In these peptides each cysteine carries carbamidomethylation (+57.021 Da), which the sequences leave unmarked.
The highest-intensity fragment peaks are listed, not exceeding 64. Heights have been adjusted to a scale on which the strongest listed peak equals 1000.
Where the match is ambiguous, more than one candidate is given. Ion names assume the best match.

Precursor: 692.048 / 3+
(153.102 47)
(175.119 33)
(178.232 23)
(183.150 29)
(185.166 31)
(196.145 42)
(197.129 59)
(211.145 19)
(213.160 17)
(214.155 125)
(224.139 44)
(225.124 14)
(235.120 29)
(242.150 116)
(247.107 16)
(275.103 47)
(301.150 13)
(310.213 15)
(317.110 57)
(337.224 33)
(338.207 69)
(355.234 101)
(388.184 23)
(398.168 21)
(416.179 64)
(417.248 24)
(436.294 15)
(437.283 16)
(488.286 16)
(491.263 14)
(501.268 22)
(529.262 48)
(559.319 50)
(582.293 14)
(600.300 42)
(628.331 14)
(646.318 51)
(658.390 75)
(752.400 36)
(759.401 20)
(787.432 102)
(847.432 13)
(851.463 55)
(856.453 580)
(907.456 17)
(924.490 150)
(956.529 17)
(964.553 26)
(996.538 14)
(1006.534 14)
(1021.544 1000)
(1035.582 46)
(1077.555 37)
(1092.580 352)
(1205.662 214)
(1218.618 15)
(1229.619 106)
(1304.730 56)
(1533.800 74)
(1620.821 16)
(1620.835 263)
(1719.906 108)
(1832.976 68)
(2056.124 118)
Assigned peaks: 175.119 y1, 417.248 y3, 488.286 y4, 559.319 y5, 658.390 y6, 787.432 y7, 924.490 y8, 1021.544 y9, 1092.580 y10, 1205.662 y11, 1304.730 y12, 1533.800 y15, 1620.835 y16, 1719.906 y17, 1832.976 y18, 242.150 b2, 355.234 b3, 907.456 y8-NH3, 224.139 b2-H2O, 225.124 b2-NH3, 337.224 b3-H2O, 338.207 b3-NH3, 436.294 b4-H2O, 752.400 b8-H2O, 851.463 b9-H2O, 964.553 b10-H2O, 1035.582 b11-H2O, 214.155 a2, 185.166 internal-LV-CO, 213.160 internal-LV, 235.120 internal-PH, 301.150 internal-VSGG, 317.110 internal-SGGD
Putative peptide: QLLVSGGDVLAPHEVAALER (confidence 0.99)
Cleavages seen: 15 of 19
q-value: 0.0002
Protein match: Uncharacterized protein LOC113494126 isoform X1 (LOC113494126, A0A7E5VIJ3)
Position in protein: 5397-5416
Taxon: Trichoplusia ni
Stretches of unproven order: Q1-L2, G6-D8, L18-E19

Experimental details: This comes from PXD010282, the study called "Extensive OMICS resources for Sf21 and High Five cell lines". The study's record names Spodoptera frugiperda and Trichoplusia ni. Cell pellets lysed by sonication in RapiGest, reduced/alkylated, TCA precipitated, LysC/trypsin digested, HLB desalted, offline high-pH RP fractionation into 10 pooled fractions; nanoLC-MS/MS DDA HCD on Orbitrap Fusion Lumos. The sample: strain: High Five; material: cells; extract: tryptic peptides, high pH reversed-phase prefractionated; method: MaxQuant Andromeda peak list, HCD FTMS. The protein sample was treated with trypsin for digestion. Processing: isotope clusters collapsed and converted to charge 1; other peaks left as measured.